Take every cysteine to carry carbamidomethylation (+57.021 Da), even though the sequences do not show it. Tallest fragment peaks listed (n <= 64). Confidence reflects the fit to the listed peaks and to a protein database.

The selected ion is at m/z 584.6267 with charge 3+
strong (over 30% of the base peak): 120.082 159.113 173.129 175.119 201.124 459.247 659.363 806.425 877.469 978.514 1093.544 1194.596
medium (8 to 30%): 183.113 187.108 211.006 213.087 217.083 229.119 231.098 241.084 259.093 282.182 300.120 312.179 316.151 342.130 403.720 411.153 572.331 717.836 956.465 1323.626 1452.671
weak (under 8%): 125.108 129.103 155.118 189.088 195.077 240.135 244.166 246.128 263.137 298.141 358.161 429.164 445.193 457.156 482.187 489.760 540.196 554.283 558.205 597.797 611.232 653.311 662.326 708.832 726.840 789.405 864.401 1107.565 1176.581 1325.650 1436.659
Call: ISVEETDTAFSLFHR, firm
Mods: none; Chemical formula: C78H118N20O26; Calculated monoisotopic mass: 1750.8526 Da; Matched intensity: 86%; Protein's organism: Brucella abortus; Precursor neutral mass: 1750.858 Da
Peaks accounted for: 175.119 [y1 +R], 312.179 [y2 +H], 459.247 [y3 +F], 572.331 [y4 +L], 659.363 [y5 +S], 806.425 [y6 +F], 403.720 [y6 2+], 877.469 [y7 +A], 978.514 [y8 +T], 489.760 [y8 2+], 1093.544 [y9 +D], 1194.596 [y10 +T], 597.797 [y10 2+], 1323.626 [y11 +E], 662.326 [y11 2+], 1452.671 [y12 +E], 726.840 [y12 2+], 201.124 [b2 +IS], 789.405 [y6-NH3], 1176.581 [y10-H2O], 653.311 [y11-H2O 2+], 717.836 [y12-H2O 2+], 183.113 [b2-H2O], 282.182 [b3-H2O], 173.129 [a2], 159.113 [int. SV-CO], 187.108 [int. SV], 189.088 [int. TD-CO], 213.087 [int. ET-H2O], 217.083 [int. TD], 229.119 [int. VE], 231.098 [int. ET], 241.084 [int. EE-H2O], 259.093 [int. EE], 298.141 [int. SVE-H2O], 316.151 [int. SVE], 358.161 [int. VEE], 445.193 [int. SVEE], 120.082 [imm F]

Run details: The analysed material came from Brucella abortus. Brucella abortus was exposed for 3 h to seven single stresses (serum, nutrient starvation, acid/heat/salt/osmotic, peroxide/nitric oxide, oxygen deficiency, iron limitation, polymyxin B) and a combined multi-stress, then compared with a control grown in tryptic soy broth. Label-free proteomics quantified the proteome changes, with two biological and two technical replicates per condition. Experimental condition: strain: 104-M; material: cells. Digestion of the proteins employed trypsin. Mass spectrometer used: Q Exactive.